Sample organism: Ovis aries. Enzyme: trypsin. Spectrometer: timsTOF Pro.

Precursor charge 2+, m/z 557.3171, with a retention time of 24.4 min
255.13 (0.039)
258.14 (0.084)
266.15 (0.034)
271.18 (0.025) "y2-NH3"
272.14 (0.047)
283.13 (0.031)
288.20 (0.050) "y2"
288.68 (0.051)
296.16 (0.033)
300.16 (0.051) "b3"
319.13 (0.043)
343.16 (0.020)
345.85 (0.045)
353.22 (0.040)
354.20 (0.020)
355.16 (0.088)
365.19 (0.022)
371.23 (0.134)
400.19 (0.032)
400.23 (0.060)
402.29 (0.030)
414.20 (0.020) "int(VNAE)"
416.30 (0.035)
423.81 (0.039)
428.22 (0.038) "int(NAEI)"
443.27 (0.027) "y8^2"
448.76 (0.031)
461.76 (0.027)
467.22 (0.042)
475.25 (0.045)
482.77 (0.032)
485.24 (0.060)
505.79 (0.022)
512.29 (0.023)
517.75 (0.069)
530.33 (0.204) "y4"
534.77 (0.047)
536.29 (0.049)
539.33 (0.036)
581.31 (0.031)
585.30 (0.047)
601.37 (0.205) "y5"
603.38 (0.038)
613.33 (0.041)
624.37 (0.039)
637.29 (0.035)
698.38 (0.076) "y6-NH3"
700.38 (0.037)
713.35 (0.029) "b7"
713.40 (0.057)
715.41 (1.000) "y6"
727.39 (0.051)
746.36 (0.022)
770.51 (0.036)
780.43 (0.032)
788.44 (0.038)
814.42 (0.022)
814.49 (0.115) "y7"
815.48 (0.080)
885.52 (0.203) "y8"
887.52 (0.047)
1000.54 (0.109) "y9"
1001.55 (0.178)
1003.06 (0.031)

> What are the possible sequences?
IDAVNAEIIR
Reliability: secure